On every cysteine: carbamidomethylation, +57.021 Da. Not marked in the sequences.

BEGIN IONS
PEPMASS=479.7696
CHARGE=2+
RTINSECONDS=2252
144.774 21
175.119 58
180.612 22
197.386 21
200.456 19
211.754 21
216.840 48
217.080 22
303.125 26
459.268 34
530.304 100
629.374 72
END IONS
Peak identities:
  175.119 y1
  459.268 y4
  530.304 y5
  629.374 y6
  217.080 b2
Peptide candidates:
  ESLVANVAR, firm, 99%
Molecular formula: C40H71N13O14; Calculated monoisotopic mass: 957.5243 Da; Precursor error: +0.3 ppm; Intensity explained: 62%; Source protein: 60S ribosomal protein L13 (KXV57_006137, A0A229Y3W9); Position in protein: 107-115; Taxon: Aspergillus fumigatus

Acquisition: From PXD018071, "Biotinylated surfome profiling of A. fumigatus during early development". The sample material stems from Aspergillus fumigatus CEA10. Sample details: strain: CEA10; extract: SDS buffer extract. Proteins were subjected to digestion with trypsin. Analysis was carried out on Q Exactive HF.